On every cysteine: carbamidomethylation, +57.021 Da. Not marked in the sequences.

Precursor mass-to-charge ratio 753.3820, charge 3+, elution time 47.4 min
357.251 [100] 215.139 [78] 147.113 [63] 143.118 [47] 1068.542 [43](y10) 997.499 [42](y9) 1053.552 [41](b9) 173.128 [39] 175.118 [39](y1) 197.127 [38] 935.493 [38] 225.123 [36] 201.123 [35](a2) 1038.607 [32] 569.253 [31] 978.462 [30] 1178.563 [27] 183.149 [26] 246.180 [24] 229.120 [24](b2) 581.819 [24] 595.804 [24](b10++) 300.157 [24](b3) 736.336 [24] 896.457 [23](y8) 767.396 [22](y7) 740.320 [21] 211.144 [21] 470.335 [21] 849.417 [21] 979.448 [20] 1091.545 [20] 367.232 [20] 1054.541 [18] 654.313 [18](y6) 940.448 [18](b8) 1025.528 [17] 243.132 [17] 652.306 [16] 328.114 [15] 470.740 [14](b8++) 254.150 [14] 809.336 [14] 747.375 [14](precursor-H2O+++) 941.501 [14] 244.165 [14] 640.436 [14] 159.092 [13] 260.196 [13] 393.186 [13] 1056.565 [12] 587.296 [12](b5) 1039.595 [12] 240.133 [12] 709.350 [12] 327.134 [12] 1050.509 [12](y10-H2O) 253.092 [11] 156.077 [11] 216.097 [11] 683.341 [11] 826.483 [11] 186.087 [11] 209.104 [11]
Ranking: {"LDAMRPQQLHATEITSSGFR": "almost certain, 99%"}
Chemical formula: C96H156N30O31S | Intensity explained: 26% | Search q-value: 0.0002 | From protein: von Willebrand factor A domain-containing protein 1 (VWA1, Q6PCB0) | Location: 210-229 | Organism: Homo sapiens | Specificity: one end was not made by the enzyme

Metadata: The specimen is from Homo sapiens. Conditions of this sample: material: seminal plasma; clinical group: healthy normozoospermic fertile. Proteins were subjected to digestion with trypsin. Recorded on Q Exactive HF.